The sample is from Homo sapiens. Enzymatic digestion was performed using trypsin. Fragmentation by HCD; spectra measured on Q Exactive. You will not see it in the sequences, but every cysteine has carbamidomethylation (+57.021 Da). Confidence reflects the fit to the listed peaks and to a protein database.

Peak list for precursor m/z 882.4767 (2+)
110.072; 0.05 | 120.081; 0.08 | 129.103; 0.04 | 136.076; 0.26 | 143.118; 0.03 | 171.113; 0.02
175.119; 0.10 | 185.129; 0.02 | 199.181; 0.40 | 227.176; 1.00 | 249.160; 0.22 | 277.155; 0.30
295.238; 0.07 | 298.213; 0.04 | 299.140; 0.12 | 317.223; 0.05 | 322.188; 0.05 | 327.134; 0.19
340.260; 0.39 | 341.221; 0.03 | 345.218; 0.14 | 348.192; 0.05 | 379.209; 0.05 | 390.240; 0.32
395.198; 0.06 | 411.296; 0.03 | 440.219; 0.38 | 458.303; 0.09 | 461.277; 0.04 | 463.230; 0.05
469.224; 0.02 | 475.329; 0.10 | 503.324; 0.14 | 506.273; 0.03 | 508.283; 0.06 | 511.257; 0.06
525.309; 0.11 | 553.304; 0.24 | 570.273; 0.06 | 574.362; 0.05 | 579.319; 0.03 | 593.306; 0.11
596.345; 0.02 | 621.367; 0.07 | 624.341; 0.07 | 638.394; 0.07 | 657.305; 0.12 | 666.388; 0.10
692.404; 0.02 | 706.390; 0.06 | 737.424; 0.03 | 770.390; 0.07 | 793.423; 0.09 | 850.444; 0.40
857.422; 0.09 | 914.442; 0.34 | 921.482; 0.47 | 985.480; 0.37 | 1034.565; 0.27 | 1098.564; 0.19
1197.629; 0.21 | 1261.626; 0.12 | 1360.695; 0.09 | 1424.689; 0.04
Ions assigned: b2 at 227.176, y9-CH4SO at 921.482, a2 at 199.181, y8-CH4SO at 850.444, b3 at 340.260, int. LYY at 440.219, y9 at 985.480, y8 at 914.442, int. LLY at 390.240, int. LY at 277.155, y10-CH4SO at 1034.565, imm Y at 136.076, int. LLYY at 553.304, int. LY-CO at 249.160, y11-CH4SO at 1197.629, y10 at 1098.564, int. YY at 327.134, b4 at 503.324, int. YY-CO at 299.140, y5 at 657.305, y11 at 1261.626, y5-CH4SO at 593.306, b5 at 666.388, a4 at 475.329, y1 at 175.119, y12-CH4SO at 1360.695, y7 at 857.422, y7-CH4SO at 793.423, imm F at 120.081, y6 at 770.390, a5 at 638.394, int. YYIA at 511.257, y6-CH4SO at 706.390, y4 at 570.273, y2 at 322.188, int. YIA at 348.192, y12 at 1424.689, y4-CH4SO at 506.273, y3 at 469.224, int. IA at 185.129
Best candidate: ILLYYIAGSLSTM(+15.99)FR
Chance of being right: 99%
Formula: C83H130N18O22S | Calculated monoisotopic mass: 1762.9328 Da | Error: +3.4 ppm | Bond coverage: 13 of 14 | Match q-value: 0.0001 | Protein: Histone acetyltransferase type B catalytic subunit (HAT1, O14929) | Location: 74-88 | Organism: Homo sapiens | Measured neutral mass: 1762.939 Da | Stretches of unproven order: none